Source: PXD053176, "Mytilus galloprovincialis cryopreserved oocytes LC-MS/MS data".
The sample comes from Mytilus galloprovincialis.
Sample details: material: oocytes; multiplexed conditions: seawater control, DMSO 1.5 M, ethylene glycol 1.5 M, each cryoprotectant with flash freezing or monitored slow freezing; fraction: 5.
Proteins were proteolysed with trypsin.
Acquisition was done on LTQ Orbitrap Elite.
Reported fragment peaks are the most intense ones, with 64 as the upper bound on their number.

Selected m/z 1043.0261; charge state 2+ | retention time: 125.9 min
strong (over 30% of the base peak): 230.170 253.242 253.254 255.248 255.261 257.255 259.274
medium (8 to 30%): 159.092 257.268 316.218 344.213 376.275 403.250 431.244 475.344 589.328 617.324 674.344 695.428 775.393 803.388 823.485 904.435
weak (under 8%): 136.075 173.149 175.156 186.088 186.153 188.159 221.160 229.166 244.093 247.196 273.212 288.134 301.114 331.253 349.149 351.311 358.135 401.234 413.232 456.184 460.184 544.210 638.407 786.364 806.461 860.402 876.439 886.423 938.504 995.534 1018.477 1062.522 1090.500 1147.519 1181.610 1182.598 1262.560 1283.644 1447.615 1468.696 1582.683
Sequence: [TMT6plex]-NSWGETWGDQGYVK[TMT6plex]
Est. probability: 0.99
Elemental formula: C89[13C]8H139N21[15N]2O28; Monoisotopic mass: 2084.0369 Da; Explained intensity: 42%; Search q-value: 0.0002; Source protein: Cathepsin L (MGAL_10B048562, A0A8B6ERX1); Measured neutral mass: 2084.038 Da; Order not shown by the fragments: none
Fragment matches: [(376.275, "y1"), (475.344, "y2"), (638.407, "y3"), (695.428, "y4"), (823.485, "y5"), (938.504, "y6"), (995.534, "y7"), (1181.610, "y8"), (344.213, "b1"), (431.244, "b2"), (617.324, "b3"), (674.344, "b4"), (803.388, "b5"), (904.435, "b6"), (1262.560, "b9"), (806.461, "y5-NH3"), (413.232, "b2-H2O"), (786.364, "b5-NH3"), (886.423, "b6-H2O"), (316.218, "a1"), (403.250, "a2"), (589.328, "a3"), (775.393, "a5"), (876.439, "a6"), (301.114, "int(GDQ)"), (349.149, "int(QGY)"), (358.135, "int(GDQG)"), (460.184, "int(SWGE)"), (136.075, "imm Y"), (159.092, "imm W"), (230.170, "intact tag")]